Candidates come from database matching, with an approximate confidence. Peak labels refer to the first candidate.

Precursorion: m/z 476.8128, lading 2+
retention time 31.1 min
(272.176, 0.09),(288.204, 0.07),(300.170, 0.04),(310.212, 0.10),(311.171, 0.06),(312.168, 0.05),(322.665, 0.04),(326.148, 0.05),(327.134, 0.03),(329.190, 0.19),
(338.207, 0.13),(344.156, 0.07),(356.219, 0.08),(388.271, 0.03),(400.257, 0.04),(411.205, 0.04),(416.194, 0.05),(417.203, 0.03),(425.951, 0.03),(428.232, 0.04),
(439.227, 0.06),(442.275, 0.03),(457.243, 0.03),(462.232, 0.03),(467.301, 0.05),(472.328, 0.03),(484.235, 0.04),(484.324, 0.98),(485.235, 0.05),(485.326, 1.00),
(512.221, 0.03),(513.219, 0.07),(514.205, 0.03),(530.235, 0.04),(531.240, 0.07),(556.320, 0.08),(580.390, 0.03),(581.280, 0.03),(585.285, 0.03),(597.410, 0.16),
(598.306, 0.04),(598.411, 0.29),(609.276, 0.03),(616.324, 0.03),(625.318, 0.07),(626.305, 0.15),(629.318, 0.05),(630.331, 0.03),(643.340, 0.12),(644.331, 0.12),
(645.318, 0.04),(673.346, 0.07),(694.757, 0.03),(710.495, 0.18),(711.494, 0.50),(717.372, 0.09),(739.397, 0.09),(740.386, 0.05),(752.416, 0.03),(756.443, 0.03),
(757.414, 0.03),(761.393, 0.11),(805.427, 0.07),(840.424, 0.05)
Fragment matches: 288.20 (y2), 484.32 (y4), 597.41 (y5), 710.50 (y6), 356.22 (b3), 467.30 (y4-NH3), 338.21 (b3-H2O), 310.21 (int. LPV)
Top hit: ELLLPVLR (confidence 0.98)
Molecular formula: C45H81N11O11; Theoretical neutral mass: 951.6117 Da; Error: -0.7 ppm; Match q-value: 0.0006; Neutral mass: 951.611 Da

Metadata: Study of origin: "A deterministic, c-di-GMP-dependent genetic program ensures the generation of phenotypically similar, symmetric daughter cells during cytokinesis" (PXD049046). Sample origin: Myxococcus xanthus. Digestion of the proteins employed trypsin. Note that the data were acquired on Orbitrap Exploris 480 with HCD fragmentation.